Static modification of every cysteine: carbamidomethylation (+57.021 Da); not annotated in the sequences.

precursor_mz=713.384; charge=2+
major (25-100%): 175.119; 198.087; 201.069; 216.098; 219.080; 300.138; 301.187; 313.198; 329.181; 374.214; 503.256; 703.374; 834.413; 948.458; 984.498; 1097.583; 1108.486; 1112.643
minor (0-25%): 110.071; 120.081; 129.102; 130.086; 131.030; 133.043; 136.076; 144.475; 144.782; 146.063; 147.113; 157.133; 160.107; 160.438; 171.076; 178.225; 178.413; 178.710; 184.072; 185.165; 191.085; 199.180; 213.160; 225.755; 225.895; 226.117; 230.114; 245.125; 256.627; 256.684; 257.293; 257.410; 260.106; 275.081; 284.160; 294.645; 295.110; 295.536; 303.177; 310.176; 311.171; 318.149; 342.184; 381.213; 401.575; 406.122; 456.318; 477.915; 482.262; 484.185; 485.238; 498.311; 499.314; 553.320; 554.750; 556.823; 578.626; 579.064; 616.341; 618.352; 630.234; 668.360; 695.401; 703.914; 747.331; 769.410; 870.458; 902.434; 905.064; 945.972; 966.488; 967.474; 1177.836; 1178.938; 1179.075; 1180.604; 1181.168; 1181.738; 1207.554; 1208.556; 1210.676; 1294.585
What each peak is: 129.102 y1-H2O | 130.086 y1-NH3 | 136.076 imm Y | 147.113 y1 | 198.087 b3-H2O | 216.098 b3 | 301.187 a4 | 310.176 y2 | 311.171 b4-H2O | 329.181 b4 | 381.213 y3 | 482.262 y4 | 668.360 y6 | 769.410 y7 | 870.458 y8 | 966.488 y9-H2O | 967.474 y9-NH3 | 984.498 y9 | 1097.583 y10 | 1210.676 y11
Assignment: GSAIINTTSVTAYK (prob. 0.99)
Modified residues: none; Calculated mass: 1424.7511 Da; Intensity explained: 31%; Bonds covered: 10 of 13; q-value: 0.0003; Protein: DNA polymerase epsilon subunit B (A0A0F7SP66); Protein positions: 775-788; Protein's organism: Phaffia rhodozyma
Probable co-eluting peptide: MSVCNMSIEAGAR [z=2] - 175.119 y1 | 219.080 b2 | 303.177 y3 | 318.149 b3 | 374.214 y4 | 503.256 y5 | 616.341 y6 | 703.374 y7 | 834.413 y8 | 948.458 y9 | 1108.486 y10 | 1207.554 y11 | 1294.585 y12

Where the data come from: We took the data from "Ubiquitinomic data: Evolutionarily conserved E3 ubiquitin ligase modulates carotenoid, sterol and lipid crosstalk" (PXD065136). organism=Phaffia rhodozyma. Sample conditions: strain: CBS 6938; material: cells; time: 12 h culture; extract: K-ε-GG ubiquitin remnant peptide enrichment. Proteins were cut into peptides with trypsin. Acquisition: HCD on Q Exactive HF-X.